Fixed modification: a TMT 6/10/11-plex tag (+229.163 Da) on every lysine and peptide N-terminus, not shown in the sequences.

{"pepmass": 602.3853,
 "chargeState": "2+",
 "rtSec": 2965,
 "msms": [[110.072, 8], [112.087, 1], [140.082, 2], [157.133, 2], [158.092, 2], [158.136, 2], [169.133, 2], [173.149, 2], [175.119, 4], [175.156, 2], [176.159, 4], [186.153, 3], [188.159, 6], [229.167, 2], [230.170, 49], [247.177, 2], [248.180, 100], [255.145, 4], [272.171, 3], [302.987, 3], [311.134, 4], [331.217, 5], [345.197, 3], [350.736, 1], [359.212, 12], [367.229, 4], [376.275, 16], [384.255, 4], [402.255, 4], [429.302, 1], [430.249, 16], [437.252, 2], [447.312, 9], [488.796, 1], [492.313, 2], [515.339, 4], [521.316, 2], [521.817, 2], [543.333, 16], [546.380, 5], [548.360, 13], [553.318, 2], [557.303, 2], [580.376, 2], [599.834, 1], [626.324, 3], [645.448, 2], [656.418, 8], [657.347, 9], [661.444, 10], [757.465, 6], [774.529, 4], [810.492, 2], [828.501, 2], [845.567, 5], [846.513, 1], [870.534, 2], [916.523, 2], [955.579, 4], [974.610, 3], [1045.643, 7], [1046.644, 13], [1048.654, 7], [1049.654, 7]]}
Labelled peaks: 230.170 is whole tag, 331.217 is a1, 359.212 is b1, 376.275 is y1, 402.255 is a2, 429.302 is y2-H2O, 430.249 is b2, 447.312 is y2, 515.339 is a3, 543.333 is b3, 548.360 is y3, 656.418 is b4, 661.444 is y4, 757.465 is b5, 774.529 is y5, 810.492 is b6-H2O, 828.501 is b6, 845.567 is y6
Suggested sequence: EAIITAK - very strong
Mods: only the fixed ones; Precursor error: -6.6 ppm; Bonds covered: 6 of 6; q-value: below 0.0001; Precursor neutral mass: 1202.756 Da

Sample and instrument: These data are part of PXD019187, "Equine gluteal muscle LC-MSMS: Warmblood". Biological source: Equus caballus. Protein cleavage by trypsin. The instrument used was Q Exactive HF.